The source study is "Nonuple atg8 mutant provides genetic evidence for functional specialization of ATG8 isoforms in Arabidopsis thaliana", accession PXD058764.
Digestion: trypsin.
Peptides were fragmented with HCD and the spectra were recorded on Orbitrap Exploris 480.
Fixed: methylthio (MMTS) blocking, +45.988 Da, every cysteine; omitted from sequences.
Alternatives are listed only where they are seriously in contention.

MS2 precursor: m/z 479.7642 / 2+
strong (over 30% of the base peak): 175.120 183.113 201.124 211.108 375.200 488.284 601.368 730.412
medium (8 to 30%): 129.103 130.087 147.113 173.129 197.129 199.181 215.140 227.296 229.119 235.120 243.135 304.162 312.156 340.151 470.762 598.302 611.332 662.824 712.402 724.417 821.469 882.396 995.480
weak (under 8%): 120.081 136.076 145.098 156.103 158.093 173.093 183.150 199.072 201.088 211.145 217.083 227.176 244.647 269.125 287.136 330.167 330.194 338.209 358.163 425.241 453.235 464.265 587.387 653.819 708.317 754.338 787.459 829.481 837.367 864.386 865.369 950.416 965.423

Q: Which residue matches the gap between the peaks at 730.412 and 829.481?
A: It works out to 99.069, which fits valine (V) (residue mass 99.068).

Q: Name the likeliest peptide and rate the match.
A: EVELLAER (0.99)

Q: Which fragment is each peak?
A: 175.12: y1; 304.16: y2; 375.20: y3; 488.28: y4; 244.65: y4++; 601.37: y5; 730.41: y6; 829.48: y7; 229.12: b2; 358.16: b3; 158.09: y1-NH3; 287.14: y2-NH3; 712.40: y6-H2O; 211.11: b2-H2O; 340.15: b3-H2O; 453.24: b4-H2O; 201.12: a2; 330.17: a3; 470.76: prec-H2O++; 173.09: int AE-CO; 199.18: int LL-CO; 201.09: int AE; 215.14: int EL-CO; 227.18: int LL; 243.14: int EL

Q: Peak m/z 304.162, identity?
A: The ion y2 gives the peak at m/z 304.162; it corresponds to the last 2 residues (ER), charge 1+.

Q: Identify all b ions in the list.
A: b2 and b3.

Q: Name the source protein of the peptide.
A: Phosphoethanolamine N-methyltransferase 1 (NMT1, Q9FR44), residues 136 to 143 (not unique: other genes encoding it, 1).